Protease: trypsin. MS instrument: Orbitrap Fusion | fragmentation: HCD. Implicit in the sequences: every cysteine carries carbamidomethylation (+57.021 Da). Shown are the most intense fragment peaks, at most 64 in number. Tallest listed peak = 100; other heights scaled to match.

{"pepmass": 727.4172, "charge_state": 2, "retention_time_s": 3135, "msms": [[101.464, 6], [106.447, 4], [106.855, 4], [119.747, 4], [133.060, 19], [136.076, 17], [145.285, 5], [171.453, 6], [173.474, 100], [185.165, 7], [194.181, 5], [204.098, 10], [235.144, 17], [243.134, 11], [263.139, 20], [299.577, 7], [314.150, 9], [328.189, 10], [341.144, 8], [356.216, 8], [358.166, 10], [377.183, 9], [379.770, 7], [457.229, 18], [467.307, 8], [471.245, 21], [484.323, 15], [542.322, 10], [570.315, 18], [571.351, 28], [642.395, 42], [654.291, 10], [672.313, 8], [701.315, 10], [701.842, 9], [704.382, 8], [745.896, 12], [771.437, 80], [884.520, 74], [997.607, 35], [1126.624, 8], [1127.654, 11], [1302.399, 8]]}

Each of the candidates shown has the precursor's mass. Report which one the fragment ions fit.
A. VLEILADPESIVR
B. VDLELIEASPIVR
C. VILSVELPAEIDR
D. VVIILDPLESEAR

VDLELIEASPIVR, choice B.

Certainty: 99%
Assigned peaks: int(LE) (243.134), b3 (328.189), int(LEL) (356.216), b4 (457.229), int(DLEL) (471.245), y4 (484.323), a5 (542.322), b5 (570.315), y5 (571.351), y6 (642.395), y7 (771.437), y8 (884.520), y9 (997.607)